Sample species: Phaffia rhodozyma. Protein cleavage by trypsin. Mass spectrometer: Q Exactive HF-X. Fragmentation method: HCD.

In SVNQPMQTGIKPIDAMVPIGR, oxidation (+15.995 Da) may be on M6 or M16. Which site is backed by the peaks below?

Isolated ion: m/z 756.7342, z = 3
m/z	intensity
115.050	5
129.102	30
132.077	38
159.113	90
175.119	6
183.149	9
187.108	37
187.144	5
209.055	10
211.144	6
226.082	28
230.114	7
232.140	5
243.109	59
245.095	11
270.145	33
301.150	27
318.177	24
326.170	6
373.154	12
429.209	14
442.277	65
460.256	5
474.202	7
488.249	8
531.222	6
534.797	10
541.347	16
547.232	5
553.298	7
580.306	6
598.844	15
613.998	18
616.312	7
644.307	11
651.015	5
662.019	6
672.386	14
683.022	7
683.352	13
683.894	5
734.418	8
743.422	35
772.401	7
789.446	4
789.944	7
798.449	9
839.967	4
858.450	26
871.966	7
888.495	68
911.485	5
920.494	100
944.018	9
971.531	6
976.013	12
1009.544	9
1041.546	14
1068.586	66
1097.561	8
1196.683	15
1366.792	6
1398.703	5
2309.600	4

The modified residue is M6: SVNQPM(+15.99)QTGIKPIDAMVPIGR. The modification must be on M6, not on M16, to fit y7 at 743.422, y8 at 858.450 and y10 at 1068.586.

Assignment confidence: 0.99
Assigned peaks:
* 920.494 = y17++
* 159.113 = a2
* 888.495 = y17-CH4SO++
* 1068.586 = y10
* 442.277 = y4
* 243.109 = int NQ
* 187.108 = b2
* 743.422 = y7
* 301.150 = b3
* 858.450 = y8
* 541.347 = y5
* 1196.683 = y11
* 598.844 = y11++
* 429.209 = b4
* 1041.546 = y19++
* 672.386 = y6
* 373.154 = int QPM(+15.99)
* 976.013 = y18-NH3++
* 245.095 = int PM(+15.99)
* 644.307 = int PM(+15.99)QTGI
* 534.797 = y10++
* 183.149 = int PI-CO
* 798.449 = y15++
* 1009.544 = y19-CH4SO++
* 734.418 = y14++
* 474.202 = int PM(+15.99)QT
* 789.944 = y15-NH3++
* 230.114 = int QT
* 871.966 = y16++
* 1366.792 = y13
* 326.170 = int PID
* 211.144 = int PI
* 971.531 = y9
* 175.119 = y1
* 531.222 = int PM(+15.99)QTG
* 683.894 = y13++
* 911.485 = y17-H2O++
* 232.140 = y2
* 839.967 = y16-CH4SO++
* 789.446 = y15-H2O++